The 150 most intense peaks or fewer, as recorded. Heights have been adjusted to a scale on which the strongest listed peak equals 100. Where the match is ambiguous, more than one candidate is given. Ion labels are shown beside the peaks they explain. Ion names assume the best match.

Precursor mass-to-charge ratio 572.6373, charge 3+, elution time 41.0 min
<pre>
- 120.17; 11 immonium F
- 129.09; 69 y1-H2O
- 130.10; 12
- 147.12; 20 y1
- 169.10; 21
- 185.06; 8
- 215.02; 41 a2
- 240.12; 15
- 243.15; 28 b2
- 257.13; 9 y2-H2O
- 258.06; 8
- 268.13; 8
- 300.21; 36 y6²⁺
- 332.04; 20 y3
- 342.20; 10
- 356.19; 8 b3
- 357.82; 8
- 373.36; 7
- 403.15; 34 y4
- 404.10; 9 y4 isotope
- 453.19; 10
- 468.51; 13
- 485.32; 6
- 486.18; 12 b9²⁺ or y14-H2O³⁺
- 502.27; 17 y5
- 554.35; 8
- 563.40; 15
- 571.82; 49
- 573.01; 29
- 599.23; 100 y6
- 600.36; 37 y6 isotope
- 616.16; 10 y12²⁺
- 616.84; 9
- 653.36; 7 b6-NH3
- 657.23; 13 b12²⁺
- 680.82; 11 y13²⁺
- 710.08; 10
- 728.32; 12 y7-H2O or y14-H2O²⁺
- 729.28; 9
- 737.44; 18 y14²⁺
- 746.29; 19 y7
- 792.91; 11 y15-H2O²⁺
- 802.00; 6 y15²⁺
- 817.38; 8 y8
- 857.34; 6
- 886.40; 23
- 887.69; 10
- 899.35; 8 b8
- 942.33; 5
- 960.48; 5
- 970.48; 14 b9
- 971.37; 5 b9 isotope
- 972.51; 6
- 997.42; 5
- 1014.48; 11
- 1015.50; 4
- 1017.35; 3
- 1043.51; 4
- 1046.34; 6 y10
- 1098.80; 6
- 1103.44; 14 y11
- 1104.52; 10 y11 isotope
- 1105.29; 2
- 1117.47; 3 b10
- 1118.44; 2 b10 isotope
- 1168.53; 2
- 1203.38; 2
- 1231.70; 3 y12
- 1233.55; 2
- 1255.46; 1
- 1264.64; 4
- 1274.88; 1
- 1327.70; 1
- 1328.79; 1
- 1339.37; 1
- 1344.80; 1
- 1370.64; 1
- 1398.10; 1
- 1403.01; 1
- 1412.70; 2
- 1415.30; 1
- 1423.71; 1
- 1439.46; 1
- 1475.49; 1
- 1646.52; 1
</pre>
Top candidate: IELEKGNDAFPVAGQK (99%)
Cleavages seen: 13 of 15
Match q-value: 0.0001
Measured neutral mass: 1714.890 Da

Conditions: organism=Xenopus laevis. The sample: material: egg extract; extract: biotinylated H3.3 N-terminal tail peptide pull-down, streptavidin beads. The peptides come from proteins digested with trypsin. MS instrument: Orbitrap Fusion | fragmentation: HCD. Expect fragment mass errors of up to 0.5 m/z.